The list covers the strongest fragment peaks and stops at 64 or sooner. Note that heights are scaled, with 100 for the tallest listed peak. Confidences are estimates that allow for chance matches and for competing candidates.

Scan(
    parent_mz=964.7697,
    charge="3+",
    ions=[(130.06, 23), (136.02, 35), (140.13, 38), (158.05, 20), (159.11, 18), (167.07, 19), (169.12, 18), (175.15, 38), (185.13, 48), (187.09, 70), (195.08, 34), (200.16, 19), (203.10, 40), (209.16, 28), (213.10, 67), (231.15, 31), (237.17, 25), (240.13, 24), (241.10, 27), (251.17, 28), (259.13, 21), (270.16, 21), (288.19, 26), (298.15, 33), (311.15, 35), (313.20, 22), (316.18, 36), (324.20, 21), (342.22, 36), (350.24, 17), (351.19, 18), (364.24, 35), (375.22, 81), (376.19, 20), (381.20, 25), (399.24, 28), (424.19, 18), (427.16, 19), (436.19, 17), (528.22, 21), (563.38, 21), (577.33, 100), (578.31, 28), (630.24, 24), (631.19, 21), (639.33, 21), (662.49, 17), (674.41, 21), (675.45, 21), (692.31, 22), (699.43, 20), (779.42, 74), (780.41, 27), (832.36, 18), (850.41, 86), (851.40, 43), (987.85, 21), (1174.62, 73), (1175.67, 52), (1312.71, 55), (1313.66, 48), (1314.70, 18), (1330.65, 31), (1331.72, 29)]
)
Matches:
#1 ETEGEEQAQLLHVSS[Phospho]PNLASDSDLSR [65%]
#2 ETEGEEQAQLLHVS[Phospho]SPNLASDSDLSR [20%]
The peaks do not settle the modification site.
Taxon: Mus musculus | Neutral mass: 2891.287 Da
Peak identities (top candidate): y1-17 (158.05); y1 (175.15); a2 (203.10); b4(2+) (209.16); b2-18 (213.10); b2 (231.15); y3 (375.22); y3 M+1 (376.19); b4-18 (399.24); b5-18 (528.22); y5 (577.33); y5 M+1 (578.31); y6 (692.31); y7 (779.42); y7 M+1 (780.41); y8 (850.41); y8 M+1 (851.40); y11 (1174.62); y11 M+1 (1175.67)

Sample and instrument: Sampled organism(s): Mus musculus. Tandem mass spectra were obtained on Orbitrap Fusion Lumos. MS2 resolution: low (0.5 m/z tolerance).